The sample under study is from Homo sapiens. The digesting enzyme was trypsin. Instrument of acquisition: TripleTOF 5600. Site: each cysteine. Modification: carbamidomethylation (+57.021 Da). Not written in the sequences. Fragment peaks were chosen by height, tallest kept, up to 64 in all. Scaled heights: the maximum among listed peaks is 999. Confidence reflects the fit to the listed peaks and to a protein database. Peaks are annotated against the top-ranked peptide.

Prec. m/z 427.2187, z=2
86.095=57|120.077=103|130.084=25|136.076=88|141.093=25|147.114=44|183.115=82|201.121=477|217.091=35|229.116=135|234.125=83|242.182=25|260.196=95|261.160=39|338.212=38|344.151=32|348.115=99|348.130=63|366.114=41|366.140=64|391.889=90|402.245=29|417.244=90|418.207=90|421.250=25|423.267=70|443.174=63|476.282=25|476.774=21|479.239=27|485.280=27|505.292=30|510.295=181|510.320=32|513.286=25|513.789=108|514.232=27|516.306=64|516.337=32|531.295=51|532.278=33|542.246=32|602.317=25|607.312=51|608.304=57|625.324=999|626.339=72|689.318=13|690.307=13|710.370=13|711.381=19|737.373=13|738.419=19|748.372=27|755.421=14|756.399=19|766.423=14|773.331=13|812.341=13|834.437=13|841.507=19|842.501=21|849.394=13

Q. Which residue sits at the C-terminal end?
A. Lysine, symbol K.

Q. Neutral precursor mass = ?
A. With 1.00728 as the proton mass, (m/z − 1.00728) × 2 = 852.423 Da.

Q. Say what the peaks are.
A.
* 147.114 = y1+ +K
* 260.196 = y2+ +L
* 423.267 = y3+ +Y
* 510.295 = y4+ +S
* 625.324 = y5+ +D
* 738.419 = y6+ +L
* 229.116 = b2+ +DL
* 344.151 = b3+ +D
* 130.084 = y1-NH3+
* 607.312 = y5-H2O+
* 608.304 = y5-NH3+
* 689.318 = b6-H2O+
* 201.121 = a2+
* 418.207 = parent-H2O++
* 86.095 = imm L/I
* 136.076 = imm Y

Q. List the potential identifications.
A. DLDSYLK
Est. probability: 0.99
Other candidates: n/a